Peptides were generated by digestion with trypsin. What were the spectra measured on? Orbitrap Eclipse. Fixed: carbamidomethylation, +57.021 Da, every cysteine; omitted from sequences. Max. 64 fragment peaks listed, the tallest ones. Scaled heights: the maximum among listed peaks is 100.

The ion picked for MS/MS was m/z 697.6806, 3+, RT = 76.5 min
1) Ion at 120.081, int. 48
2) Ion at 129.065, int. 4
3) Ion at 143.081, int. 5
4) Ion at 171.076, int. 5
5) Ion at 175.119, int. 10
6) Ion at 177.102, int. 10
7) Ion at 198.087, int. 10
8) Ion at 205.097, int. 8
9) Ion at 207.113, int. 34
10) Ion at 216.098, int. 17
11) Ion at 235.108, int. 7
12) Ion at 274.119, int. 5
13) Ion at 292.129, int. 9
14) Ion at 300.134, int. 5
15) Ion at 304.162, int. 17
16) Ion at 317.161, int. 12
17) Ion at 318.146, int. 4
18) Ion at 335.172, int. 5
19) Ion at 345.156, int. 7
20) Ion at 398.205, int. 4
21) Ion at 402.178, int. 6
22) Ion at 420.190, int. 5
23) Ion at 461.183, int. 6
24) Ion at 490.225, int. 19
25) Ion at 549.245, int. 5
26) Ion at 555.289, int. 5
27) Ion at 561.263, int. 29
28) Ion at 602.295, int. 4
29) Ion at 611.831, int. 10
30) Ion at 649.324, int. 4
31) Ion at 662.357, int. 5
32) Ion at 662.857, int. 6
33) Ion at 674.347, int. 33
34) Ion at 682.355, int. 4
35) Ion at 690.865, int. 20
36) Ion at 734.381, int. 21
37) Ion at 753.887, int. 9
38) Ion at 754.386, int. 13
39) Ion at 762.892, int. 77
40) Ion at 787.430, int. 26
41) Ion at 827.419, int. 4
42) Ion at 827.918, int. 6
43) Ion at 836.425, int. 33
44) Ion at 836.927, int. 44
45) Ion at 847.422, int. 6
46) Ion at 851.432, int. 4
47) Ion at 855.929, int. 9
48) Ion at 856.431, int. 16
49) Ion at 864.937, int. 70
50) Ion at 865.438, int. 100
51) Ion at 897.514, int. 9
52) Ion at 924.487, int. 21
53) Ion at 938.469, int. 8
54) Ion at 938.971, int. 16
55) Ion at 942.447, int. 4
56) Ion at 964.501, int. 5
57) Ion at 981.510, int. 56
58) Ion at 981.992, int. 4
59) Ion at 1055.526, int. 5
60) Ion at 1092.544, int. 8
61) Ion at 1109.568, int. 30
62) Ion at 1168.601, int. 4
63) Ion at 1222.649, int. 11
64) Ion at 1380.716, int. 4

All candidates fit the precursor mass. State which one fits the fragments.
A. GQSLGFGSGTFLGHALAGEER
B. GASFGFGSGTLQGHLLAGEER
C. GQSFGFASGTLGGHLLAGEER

B, peptide GASFGFGSGTLQGHLLAGEER. b and y ions with a match: 5 for A, 24 for B and 11 for C.

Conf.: near certain
Peaks accounted for:
120.081: imm F
129.065: b2
175.119: y1
177.102: internal-FG-CO
198.087: b3-H2O
205.097: internal-FG
207.113: internal-SF-CO
216.098: b3
235.108: internal-SF
274.119: internal-SFG-H2O
292.129: internal-SFG
304.162: y2
345.156: b4-H2O
402.178: b5-H2O
420.190: b5
490.225: y4
549.245: b6-H2O
555.289: y10++
561.263: y5
611.831: y11++
662.357: y12++
662.857: y12++ isotope
674.347: y6
682.355: y13-NH3++
690.865: y13++
734.381: y14++
753.887: y15-H2O++
754.386: y15-H2O++ isotope
762.892: y15++
787.430: y7
827.419: y16-H2O++
827.918: y16-NH3++
836.425: y16++
836.927: y16++ isotope
855.929: y17-H2O++
856.431: y17-NH3++
864.937: y17++
865.438: y17++ isotope
924.487: y8
938.469: y18++
938.971: y18++ isotope
981.510: y9
981.992: y19++
1092.544: y10-NH3
1109.568: y10
1222.649: y11
1380.716: y13